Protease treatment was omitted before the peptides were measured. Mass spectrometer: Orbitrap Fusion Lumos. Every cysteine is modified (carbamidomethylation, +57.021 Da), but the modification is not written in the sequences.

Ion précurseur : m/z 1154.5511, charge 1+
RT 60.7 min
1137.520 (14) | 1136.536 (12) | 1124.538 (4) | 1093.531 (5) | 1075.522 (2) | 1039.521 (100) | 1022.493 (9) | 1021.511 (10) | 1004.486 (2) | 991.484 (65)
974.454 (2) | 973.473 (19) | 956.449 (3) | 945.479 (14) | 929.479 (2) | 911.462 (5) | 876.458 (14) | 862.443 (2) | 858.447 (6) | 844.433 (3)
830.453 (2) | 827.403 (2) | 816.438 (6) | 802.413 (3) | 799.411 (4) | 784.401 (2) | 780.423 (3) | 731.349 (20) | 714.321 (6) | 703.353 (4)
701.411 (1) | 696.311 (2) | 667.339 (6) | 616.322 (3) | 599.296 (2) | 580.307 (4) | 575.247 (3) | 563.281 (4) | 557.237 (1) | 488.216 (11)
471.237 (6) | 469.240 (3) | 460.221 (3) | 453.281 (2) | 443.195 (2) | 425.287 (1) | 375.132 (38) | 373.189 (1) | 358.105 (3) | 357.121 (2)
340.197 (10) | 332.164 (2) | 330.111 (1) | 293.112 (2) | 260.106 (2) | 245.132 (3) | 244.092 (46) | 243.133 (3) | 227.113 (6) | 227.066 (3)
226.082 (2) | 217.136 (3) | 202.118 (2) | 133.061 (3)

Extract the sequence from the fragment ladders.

The precursor's neutral mass is 1153.544 Da, given m/z 1154.5511 and charge 1+.

Beginning at water plus a proton (19.018), read the y ions from the C-terminus:
y 580.307: +561.289 = residues not identified by this step
y 667.339: +87.032 = S
y 780.423: +113.084 = L/I
y 911.462: +131.039 = M
y 1039.521: +128.059 = Q
Taking the last y ion from MH+ leaves 115.03 = D

b series, read from the N-terminus, beginning at a proton (1.007):
b2 244.092: +243.085 = tentatively D + Q, or E + N, or G + W, order unknown
b3 375.132: +131.040 = M
b4 488.216: +113.084 = L/I
b5 575.247: +87.031 = S
b6 731.349: +156.102 = R
b7 844.433: +113.084 = L/I
b8 973.473: +129.040 = E
Final b -> MH+ less water: 163.07 = Y

Calculated mass 1153.544 Da; matched peptide DQMISRIEY. The masses do not tell L from I, so that choice is not read from the ladders.

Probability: 99%
Marked peaks: 217.136 internal-MI-CO, 243.133 internal-IE, 244.092 b2, 245.132 internal-MI, 260.106 internal-QM, 293.112 y2-H2O, 332.164 internal-MIS, 373.189 internal-QMI, 375.132 b3, 460.221 a4, 488.216 b4, 557.237 b5-H2O, 563.281 y4-NH3, 575.247 b5, 580.307 y4, 667.339 y5, 703.353 a6, 714.321 b6-NH3, 731.349 b6, 780.423 y6, 816.438 a7, 827.403 b7-NH3, 844.433 b7, 911.462 y7, 945.479 a8, 956.449 b8-NH3, 973.473 b8, 1021.511 y8-H2O, 1022.493 y8-NH3, 1039.521 y8, 1136.536 p-H2O, 1137.520 p-NH3